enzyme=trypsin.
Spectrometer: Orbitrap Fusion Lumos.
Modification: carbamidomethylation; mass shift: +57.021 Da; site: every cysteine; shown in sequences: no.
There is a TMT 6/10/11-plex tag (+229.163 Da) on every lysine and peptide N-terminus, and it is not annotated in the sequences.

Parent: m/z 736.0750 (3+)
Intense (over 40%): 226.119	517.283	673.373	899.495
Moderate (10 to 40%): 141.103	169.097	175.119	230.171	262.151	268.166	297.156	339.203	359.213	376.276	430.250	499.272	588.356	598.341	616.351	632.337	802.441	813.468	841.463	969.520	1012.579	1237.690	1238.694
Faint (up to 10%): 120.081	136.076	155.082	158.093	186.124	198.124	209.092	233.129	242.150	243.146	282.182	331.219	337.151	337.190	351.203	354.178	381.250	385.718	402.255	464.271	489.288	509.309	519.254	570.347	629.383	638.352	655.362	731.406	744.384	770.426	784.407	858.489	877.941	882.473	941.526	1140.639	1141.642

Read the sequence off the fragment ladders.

The precursor's neutral mass is 2205.203 Da, given m/z 736.0750 and charge 3+.

y series (read from the C-terminus; start 19.018, water plus a proton):
y1 175.119: +156.101 = R
y2 262.151: +87.032 = S
y4 519.254: +257.103 = possibly A + W, or C(+57.02) + P, or E + Q (order not shown)
y5 632.337: +113.083 = L/I
y6 731.406: +99.069 = V
y7 802.441: +71.035 = A
y8 899.495: +97.054 = P
y9 1012.579: +113.084 = L/I
y10 1140.639: +128.060 = Q
y11 1237.690: +97.051 = P
Last y -> MH+ (whole peptide): 968.52 = an unresolved gap

The b ions, taken from the N-terminus, build up from a proton (1.007):
b1 359.213: +358.206 = E with the terminal +229.16
b2 430.250: +71.037 = A
b3 517.283: +87.033 = S
b4 616.351: +99.068 = V
b5 673.373: +57.022 = G
b6 770.426: +97.053 = P
b7 841.463: +71.037 = A
b8 969.520: +128.057 = Q

From these steps alone: EASVGPAQPQLPAVL[257.103 Da]SR. L = Leu or Ile.

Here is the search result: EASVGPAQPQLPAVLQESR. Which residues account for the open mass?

Gap 257.103 -> QE (257.101)
The peptide's calculated mass is 2205.196 Da.

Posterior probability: 99%
Marked peaks: 141.103 = int PA-CO; 155.082 = int GP; 158.093 = y1-NH3; 169.097 = int PA; 175.119 = y1; 198.124 = int QP-CO; 226.119 = int QP; 230.171 = intact tag; 242.150 = int QL; 262.151 = y2; 268.166 = int PAV; 282.182 = int LPA; 297.156 = int PAQ; 331.219 = a1; 339.203 = int PQL; 354.178 = int QPQ; 359.213 = b1; 381.250 = int LPAV; 402.255 = a2; 430.250 = b2; 489.288 = a3; 499.272 = b3-H2O; 509.309 = int PAVLQ; 517.283 = b3; 519.254 = y4; 588.356 = a4; 598.341 = b4-H2O; 616.351 = b4; 632.337 = y5; 638.352 = int PAVLQE; 655.362 = b5-H2O; 673.373 = b5; 731.406 = y6; 770.426 = b6; 802.441 = y7; 813.468 = a7; 841.463 = b7; 882.473 = y8-NH3; 899.495 = y8; 941.526 = a8; 969.520 = b8; 1012.579 = y9; 1140.639 = y10; 1237.690 = y11; 1238.694 = y11 isotope